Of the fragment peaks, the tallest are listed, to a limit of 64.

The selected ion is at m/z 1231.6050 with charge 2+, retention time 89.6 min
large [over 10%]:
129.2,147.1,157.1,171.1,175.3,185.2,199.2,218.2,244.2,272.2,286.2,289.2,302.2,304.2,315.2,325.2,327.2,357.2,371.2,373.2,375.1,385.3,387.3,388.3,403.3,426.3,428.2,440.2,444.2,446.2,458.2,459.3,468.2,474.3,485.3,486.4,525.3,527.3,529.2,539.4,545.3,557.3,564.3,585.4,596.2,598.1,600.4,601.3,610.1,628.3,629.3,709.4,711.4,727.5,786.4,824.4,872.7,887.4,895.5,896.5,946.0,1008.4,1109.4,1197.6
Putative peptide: AISDVADQQSHLSFDEFLAVAAK (confidence 90%); VSDTAATVTGYADTTIALDNSTFK (confidence 5%)
PTMs: none | Molecular formula: C109H168N28O37 | Precursor mass error: -6.9 ppm | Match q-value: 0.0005 | Measured neutral mass: 2461.195 Da | Order taken from the database: A1-I2, D7-L12, S13-E16
Explained peaks for the first candidate: 129.2 -> y1-18, 147.1 -> y1, 157.1 -> a2, 185.2 -> b2, 218.2 -> y2, 244.2 -> a3, 272.2 -> b3, 289.2 -> y3, 371.2 -> y4-17, 387.3 -> b4, 388.3 -> y4, 459.3 -> y5, 468.2 -> b5-18, 486.4 -> b5, 539.4 -> b6-18, 557.3 -> b6, 872.7 -> b16^2+, 946.0 -> b17^2+, 1197.6 -> y11

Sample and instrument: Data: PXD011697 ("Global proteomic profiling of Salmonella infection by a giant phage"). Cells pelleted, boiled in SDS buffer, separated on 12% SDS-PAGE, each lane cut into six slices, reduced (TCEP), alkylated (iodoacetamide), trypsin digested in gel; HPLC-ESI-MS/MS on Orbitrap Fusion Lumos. Sample conditions: organism: Salmonella enterica serovar Typhimurium; material: cells; medium: M9CA medium with glucose. Proteins were cut into peptides with trypsin. The data come from Orbitrap Fusion Lumos. Fragment m/z values are accurate only to about 0.5.